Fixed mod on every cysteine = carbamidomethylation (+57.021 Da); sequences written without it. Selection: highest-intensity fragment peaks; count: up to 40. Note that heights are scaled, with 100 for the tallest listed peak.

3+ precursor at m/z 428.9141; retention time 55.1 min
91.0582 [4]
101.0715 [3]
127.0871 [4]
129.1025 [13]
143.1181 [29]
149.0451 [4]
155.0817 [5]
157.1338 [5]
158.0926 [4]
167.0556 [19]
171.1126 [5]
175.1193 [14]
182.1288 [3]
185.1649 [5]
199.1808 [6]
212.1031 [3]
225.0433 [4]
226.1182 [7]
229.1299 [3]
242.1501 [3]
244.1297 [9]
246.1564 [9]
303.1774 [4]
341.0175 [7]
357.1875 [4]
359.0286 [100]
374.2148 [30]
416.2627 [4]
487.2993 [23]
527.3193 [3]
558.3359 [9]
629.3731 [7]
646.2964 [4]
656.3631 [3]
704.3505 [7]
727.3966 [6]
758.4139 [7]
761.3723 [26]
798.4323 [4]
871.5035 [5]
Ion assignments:
- y1, 175.1193
- y2, 246.1564
- y3, 374.2148
- y4, 487.2993
- y5, 558.3359
- y6, 629.3731
- y7, 758.4139
- y8, 871.5035
- b2, 171.1126
- b5, 527.3193
- b6, 656.3631
- b7, 727.3966
- b8, 798.4323
- y1-NH3, 158.0926
- y2-NH3, 229.1299
- y3-NH3, 357.1875
- a2, 143.1181
- Q immonium, 101.0715
Proposed sequence: GLDKIEAAIQAR 99%
Modified residues: none; Elemental formula: C55H97N17O18; Theoretical neutral mass: 1283.7197 Da; Share of listed intensity explained: 40%; Cleavages seen: 9 of 11; Source protein: ParB/Sulfiredoxin domain-containing protein (Pden_3840, A1B8R2); Taxon: Paracoccus denitrificans; Residues whose order the peaks leave open: G1-L2, D3-K4

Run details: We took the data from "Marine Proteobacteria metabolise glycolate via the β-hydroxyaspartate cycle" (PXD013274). Organism of origin: Paracoccus denitrificans PD1222. Sample conditions: strain: PD1222; material: cells; time: mid-exponential phase; extract: SDS lysate, tryptic peptides (SP3). Cleavage enzyme: trypsin. The mass spectrometer was Q Exactive.